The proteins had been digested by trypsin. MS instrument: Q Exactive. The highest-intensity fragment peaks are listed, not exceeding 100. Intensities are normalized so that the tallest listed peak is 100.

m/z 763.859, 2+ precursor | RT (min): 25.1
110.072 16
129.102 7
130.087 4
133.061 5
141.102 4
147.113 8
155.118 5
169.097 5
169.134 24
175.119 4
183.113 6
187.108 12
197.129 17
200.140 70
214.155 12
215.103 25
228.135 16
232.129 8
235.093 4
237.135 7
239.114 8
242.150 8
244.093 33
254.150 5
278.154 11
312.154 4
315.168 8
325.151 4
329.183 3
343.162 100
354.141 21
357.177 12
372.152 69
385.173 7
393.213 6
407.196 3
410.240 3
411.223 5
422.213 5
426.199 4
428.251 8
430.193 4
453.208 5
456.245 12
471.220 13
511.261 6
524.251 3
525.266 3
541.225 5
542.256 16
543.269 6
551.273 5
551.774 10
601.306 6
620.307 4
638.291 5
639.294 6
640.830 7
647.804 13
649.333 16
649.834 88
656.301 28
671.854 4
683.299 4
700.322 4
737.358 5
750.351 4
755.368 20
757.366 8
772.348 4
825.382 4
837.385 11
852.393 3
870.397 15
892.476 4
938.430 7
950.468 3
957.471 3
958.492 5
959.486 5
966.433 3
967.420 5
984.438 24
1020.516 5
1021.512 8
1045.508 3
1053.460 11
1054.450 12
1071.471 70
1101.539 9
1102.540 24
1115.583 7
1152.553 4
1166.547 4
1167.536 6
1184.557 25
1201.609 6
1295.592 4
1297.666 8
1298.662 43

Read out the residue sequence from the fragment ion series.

Precursor m/z 763.859 at 2+ works out to 1525.703 Da neutral mass.

y ladder, read from the C-terminal end, beginning with water plus a proton (19.018):
y2 235.093: +216.075 = maybe D + T, or E + S; order not shown
y3 372.152: +137.059 = H
y4 471.220: +99.068 = V
y5 542.256: +71.036 = A
y6 656.301: +114.045 = N
y7 755.368: +99.067 = V
y8 870.397: +115.029 = D
y9 984.438: +114.041 = N
y10 1071.471: +87.033 = S
y11 1184.557: +113.086 = L/I
Remainder from the last y ion to MH+: 342.15 = residues not identified by this step

For the b series, read from the N-terminus and start from a proton (1.007):
b2 215.103: +214.096 = maybe D + V; order not shown
b3 343.162: +128.059 = Q
b4 456.245: +113.083 = L/I
b(n) 772.348: +316.103 = residues not identified by this step

Together the steps give <214.096>QLSNDVNAVH<216.075>, with each open stretch written as its mass. L stands for leucine or isoleucine, which have the same mass.

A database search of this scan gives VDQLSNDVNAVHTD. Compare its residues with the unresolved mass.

- VD: calculated 214.095, observed 214.096
- TD: calculated 216.075, observed 216.075
The peptide's calculated mass is 1525.701 Da.

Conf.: 99%
Assignments: b_3+ (343.16), y_10+ (1071.47), y_3+ (372.15), internal DQ (244.09), y_6+ (656.30), y_11+ (1184.56), b_2+ (215.10), y_9+ (984.44), y_3-H2O+ (354.14), y_7+ (755.37), y_5+ (542.26), Imm-H (110.07), y_8+ (870.40), y_12-H2O++ (647.80), y_4+ (471.22), b_4+ (456.25), internal DQL (357.18), internal QL-CO (214.16), a_2+ (187.11), y_10-NH3+ (1054.45), y_10-H2O+ (1053.46), internal QL (242.15), a_3+ (315.17), internal HT (239.11), a_4+ (428.25), internal VH (237.14), y_11-NH3+ (1167.54), y_6-H2O+ (638.29), y_4-H2O+ (453.21), internal NAVH (422.21), y_7-H2O+ (737.36), y_2+ (235.09), internal LSND (430.19), y_12-NH3+ (1295.59), b_7+ (772.35), y_11-H2O+ (1166.55), b_3-H2O+ (325.15), y_9-H2O+ (966.43), internal QLS (329.18), y_8-H2O+ (852.39), y_5-H2O+ (524.25), b_5-H2O+ (525.27)